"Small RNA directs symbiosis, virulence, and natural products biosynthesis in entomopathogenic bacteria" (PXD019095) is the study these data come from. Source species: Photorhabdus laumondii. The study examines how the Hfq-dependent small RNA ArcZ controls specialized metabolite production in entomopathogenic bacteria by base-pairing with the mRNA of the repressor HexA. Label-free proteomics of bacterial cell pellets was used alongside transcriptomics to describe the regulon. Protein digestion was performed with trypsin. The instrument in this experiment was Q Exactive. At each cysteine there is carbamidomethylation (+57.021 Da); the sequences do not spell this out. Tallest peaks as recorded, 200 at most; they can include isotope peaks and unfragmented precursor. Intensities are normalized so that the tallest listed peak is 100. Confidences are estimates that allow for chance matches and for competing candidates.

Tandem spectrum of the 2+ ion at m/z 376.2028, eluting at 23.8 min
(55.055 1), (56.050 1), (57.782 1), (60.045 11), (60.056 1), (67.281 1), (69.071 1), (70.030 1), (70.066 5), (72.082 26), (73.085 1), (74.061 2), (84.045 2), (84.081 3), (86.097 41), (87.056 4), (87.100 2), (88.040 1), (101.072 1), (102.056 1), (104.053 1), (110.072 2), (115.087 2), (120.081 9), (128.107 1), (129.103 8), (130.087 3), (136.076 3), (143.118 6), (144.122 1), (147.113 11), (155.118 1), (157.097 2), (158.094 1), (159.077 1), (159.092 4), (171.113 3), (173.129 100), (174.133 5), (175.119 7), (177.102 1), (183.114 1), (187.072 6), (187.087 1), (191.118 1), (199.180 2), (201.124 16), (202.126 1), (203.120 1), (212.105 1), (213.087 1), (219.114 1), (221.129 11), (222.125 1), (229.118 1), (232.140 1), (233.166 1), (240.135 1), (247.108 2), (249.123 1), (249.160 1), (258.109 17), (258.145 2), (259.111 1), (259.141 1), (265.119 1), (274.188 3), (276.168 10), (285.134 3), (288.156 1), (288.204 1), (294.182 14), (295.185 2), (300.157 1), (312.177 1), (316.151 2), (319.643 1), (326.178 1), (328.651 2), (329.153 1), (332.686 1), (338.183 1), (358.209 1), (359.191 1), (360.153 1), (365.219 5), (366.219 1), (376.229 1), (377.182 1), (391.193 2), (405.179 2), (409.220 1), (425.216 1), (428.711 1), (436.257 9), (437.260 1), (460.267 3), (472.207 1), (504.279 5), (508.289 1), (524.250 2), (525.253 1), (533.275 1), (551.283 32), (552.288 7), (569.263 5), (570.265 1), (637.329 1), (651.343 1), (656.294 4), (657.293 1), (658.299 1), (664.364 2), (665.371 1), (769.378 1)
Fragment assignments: 147.113 (y1 +K) | 294.182 (y2 +F) | 365.219 (y3 +A) | 436.257 (y4 +A) | 551.283 (y5 +D) | 664.364 (y6 +L) | 332.686 (y6++) | 201.124 (b2 +SL) | 316.151 (b3 +D) | 129.103 (y1-H2O) | 130.087 (y1-NH3) | 276.168 (y2-H2O) | 533.275 (y5-H2O) | 183.114 (b2-H2O) | 60.045 (a1) | 173.129 (a2) | 288.156 (a3) | 159.077 (internal DA-CO) | 187.072 (internal DA) | 191.118 (internal AF-CO) | 219.114 (internal AF) | 229.118 (internal LD) | 258.109 (internal DAA) | 300.157 (internal LDA) | 405.179 (internal DAAF) | 84.081 (imm(K-NH3)) | 86.097 (imm(L/I)) | 88.040 (imm(D)) | 120.081 (imm(F)) | 87.100 (imm(L/I) isotope) | 174.133 (a2 isotope) | 202.126 (b2 isotope) | 259.111 (internal DAA isotope) | 295.185 (y2 isotope) | 366.219 (y3 isotope) | 437.260 (y4 isotope) | 552.288 (y5 isotope) | 665.371 (y6 isotope)
Leading candidate: SLDAAFK, confident
Mods: none; Theoretical neutral mass: 750.3912 Da; Share of listed intensity explained: 69%; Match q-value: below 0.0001; Protein match: Thiol:disulfide interchange protein (dsbC, A0A6L9JPC6); Location: 169-175; Residues the ladder does not order: none